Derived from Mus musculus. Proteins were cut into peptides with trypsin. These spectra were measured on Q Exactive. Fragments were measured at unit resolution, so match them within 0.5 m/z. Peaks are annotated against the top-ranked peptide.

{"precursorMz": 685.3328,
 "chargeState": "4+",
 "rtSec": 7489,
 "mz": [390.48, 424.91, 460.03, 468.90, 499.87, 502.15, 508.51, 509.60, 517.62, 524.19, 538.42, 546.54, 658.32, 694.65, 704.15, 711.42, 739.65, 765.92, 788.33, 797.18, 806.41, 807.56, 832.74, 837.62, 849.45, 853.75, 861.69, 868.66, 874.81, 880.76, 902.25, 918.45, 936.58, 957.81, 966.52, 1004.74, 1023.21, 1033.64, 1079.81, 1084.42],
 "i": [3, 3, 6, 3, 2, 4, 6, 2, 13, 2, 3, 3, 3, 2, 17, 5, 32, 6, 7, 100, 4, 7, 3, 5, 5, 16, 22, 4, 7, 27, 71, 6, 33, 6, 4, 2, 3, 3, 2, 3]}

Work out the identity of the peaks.
711.42 y6
704.15 y12++
739.65 y13++
797.18 y14++
902.25 y16++
966.52 y17++
1023.21 y18++
1079.81 y19++
861.69 y23+++
880.76 y24+++
807.56 b8
936.58 b9
517.62 b10++ or y9++
853.75 b16++ or y15++

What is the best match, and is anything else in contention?
- VGSTVHLIEPLDADEEGQHAMYQAK (confidence 99%)